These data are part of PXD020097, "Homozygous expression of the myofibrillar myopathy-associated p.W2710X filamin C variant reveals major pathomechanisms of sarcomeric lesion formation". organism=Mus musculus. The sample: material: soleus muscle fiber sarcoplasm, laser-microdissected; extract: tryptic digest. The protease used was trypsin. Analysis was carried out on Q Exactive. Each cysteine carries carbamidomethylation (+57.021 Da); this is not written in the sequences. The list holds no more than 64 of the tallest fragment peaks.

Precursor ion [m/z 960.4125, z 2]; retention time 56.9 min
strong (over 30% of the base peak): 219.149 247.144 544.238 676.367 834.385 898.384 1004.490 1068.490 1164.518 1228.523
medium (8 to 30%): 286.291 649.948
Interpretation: VFAENMCGLSEDATM[+15.9949]TK, probability 90%
Mods: oxidation on M15 | Molecular formula: C78H126N20O30S3 | Calculated monoisotopic mass: 1918.8111 Da | Precursor mass error: -0.3 ppm | Intensity explained: 88% | Bond coverage: 4 of 16 | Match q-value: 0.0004 | Taxon: Mus musculus | Neutral mass: 1918.810 Da
Marked peaks:
mz,ion
219.149,a2
247.144,b2
544.238,b5-NH3
834.385,y8-CH4SO
898.384,y8
1004.490,y10-CH4SO
1068.490,y10
1164.518,y11-CH4SO
1228.523,y11